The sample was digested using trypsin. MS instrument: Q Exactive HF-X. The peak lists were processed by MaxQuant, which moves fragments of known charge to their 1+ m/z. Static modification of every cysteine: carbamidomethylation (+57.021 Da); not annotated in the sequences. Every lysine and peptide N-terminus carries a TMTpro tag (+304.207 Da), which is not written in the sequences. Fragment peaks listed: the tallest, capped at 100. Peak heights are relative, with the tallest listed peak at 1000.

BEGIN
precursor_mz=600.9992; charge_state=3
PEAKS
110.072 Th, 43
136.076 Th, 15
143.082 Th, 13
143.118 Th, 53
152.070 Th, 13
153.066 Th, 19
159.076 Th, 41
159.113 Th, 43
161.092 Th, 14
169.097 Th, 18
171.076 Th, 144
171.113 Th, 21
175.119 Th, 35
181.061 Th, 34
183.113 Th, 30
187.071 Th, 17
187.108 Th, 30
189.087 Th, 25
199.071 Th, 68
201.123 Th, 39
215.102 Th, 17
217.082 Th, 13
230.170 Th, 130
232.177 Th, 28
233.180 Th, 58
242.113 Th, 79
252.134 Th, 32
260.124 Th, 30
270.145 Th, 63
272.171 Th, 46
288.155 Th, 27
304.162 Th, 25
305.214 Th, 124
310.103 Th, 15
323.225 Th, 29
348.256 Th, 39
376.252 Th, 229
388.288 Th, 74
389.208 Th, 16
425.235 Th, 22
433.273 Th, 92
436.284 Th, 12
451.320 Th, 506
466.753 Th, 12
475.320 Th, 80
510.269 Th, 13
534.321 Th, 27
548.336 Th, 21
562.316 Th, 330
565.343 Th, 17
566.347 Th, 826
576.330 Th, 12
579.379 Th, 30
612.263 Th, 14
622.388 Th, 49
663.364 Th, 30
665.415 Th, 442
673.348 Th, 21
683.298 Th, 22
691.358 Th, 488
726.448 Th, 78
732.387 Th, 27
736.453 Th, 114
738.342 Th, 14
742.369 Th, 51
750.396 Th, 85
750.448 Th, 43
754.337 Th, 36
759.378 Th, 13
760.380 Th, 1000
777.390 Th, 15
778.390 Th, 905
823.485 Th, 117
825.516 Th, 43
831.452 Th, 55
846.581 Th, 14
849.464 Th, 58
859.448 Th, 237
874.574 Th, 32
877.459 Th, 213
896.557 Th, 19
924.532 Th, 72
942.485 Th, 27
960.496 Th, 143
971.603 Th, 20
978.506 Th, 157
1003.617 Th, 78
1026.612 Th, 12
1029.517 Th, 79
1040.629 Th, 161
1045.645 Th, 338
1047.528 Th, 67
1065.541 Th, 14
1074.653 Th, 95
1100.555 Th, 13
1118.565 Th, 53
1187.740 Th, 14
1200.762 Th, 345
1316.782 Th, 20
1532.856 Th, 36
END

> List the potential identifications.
{"AGEESVTSAVDK": 0.99}

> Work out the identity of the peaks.
- y1, 451.320
- y2, 566.347
- y3, 665.415
- y4, 736.453
- y5, 823.485
- y6, 924.532
- b1, 376.252
- b2, 433.273
- b3, 562.316
- b4, 691.358
- b5, 778.390
- b6, 877.459
- b7, 978.506
- b8, 1065.541
- y2-H2O, 548.336
- b4-H2O, 673.348
- b5-H2O, 760.380
- b6-H2O, 859.448
- b7-H2O, 960.496
- b8-H2O, 1047.528
- b9-H2O, 1118.565
- a1, 348.256
- a3, 534.321
- a4, 663.364
- a5, 750.396
- a6, 849.464
- int AV-CO, 143.118
- int SA, 159.076
- int SV-CO, 159.113
- int TS-CO, 161.092
- int SV-H2O, 169.097
- int TS-H2O, 171.076
- int AV, 171.113
- int VT-H2O, 183.113
- int GE, 187.071
- int SV, 187.108
- int TS, 189.087
- int ES-H2O, 199.071
- int VT, 201.123
- int VD, 215.102
- int ES, 217.082
- int TSA-H2O, 242.113
- int TSA, 260.124
- int SVT-H2O, 270.145
- int SVT, 288.155
- intact tag, 305.214

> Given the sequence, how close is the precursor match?
Calculation gives m/z 600.9993, hence an error of -0.2 ppm.